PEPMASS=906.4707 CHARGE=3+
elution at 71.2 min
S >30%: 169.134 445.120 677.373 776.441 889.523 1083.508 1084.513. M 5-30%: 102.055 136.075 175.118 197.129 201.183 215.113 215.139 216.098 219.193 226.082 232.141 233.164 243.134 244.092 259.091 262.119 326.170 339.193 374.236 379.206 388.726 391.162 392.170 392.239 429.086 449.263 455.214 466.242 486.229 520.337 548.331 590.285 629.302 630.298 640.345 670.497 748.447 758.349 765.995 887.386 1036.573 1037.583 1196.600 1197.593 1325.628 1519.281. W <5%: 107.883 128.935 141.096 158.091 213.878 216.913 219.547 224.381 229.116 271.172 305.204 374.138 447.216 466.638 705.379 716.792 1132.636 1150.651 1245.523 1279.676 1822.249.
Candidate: [+304.2054]-SGVEVLFNELEIPVEEYSFGR, probability 99%
Mods: an iTRAQ 8-plex tag on the N-terminus; Monoisotopic mass: 2716.3903 Da; Error: +0.0 ppm; Intensity explained: 75%; Bonds covered: 17 of 20; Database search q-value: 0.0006; Protein match: Unconventional myosin-Ib (Myo1b, Q05096); Residues the ladder does not order: F7-E9, P13-V14
Matched peaks:
- b4, 677.373
- b5, 776.441
- y9 iso1, 1084.513
- y9, 1083.508
- b6, 889.523
- int. PV-CO, 169.134
- int. PV, 197.129
- b3, 548.331
- y5, 629.302
- int. FN, 262.119
- int. PVE, 326.170
- int. NE, 244.092
- int. PVEE, 455.214
- y1, 175.118
- int. NE-H2O, 226.082
- b2, 449.263
- y6, 758.349
- y7, 887.386
- b1, 392.239
- y5 iso1, 630.298
- int. FNE, 391.162
- int. EL, 243.134
- imm. E, 102.055
- y10 iso1, 1197.593
- int. NE-CO, 216.098
- a3, 520.337
- y10, 1196.600
- y3, 379.206
- int. EL-CO, 215.139
- y10-NH3++, 590.285
- int. EE, 259.091
- a5, 748.447
- y2-NH3, 215.113
- y11, 1325.628
- y2, 232.141
- y4, 466.242
- imm. Y, 136.075
- int. FNE iso1, 392.170
- y1-NH3, 158.091
- b9, 1279.676
- int. VE, 229.116
- b8-H2O, 1132.636

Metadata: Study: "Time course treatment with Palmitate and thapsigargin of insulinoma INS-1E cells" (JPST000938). The sample is from Rattus rattus. Conditions of this sample: material: INS-1E insulinoma cells; strain: INS-1E. Digest: trypsin. The mass spectrometer used was LTQ Orbitrap Velos, with HCD as the fragmentation method.